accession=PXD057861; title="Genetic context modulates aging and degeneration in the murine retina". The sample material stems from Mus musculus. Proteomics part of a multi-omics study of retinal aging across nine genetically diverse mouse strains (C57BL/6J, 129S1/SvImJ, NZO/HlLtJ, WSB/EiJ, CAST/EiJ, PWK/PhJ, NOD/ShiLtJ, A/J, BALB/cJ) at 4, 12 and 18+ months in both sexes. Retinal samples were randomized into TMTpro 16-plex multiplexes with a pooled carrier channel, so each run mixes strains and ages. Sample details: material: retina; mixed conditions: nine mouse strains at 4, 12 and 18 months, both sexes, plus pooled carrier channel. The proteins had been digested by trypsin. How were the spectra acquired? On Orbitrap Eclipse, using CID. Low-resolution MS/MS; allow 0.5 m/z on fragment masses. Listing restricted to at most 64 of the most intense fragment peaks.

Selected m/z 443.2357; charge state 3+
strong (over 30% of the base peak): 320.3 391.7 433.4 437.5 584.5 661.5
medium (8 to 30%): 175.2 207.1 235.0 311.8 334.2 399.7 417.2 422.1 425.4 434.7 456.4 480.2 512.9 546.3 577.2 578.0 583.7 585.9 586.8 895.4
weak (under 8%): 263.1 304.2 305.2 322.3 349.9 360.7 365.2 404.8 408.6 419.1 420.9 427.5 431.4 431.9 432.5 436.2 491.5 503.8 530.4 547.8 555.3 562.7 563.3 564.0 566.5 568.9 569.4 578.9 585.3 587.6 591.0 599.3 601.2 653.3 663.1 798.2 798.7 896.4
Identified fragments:
* 175.2 = y_1+
* 304.2 = y_2+
* 334.2 = b_3++
* 391.7 = b_4++
* 399.7 = y_6++
* 417.2 = y_3+
* 433.4 = b_1+
* 437.5 = parent-H2O+++
* 456.4 = b_5++
* 512.9 = b_6++
* 530.4 = b_2+
* 546.3 = y_4+
* 577.2 = b_7++
* 661.5 = y_5+
* 895.4 = y_7+
* 896.4 = y_7+ isotope
Matches:
* [TMTpro]-QPHDELER - 99%
PTMs: a TMTpro tag on the N-terminus; Calculated monoisotopic mass: 1326.6853 Da; Intensity explained: 50%; Backbone bonds with an ion: 7 of 7; Organism: Mus musculus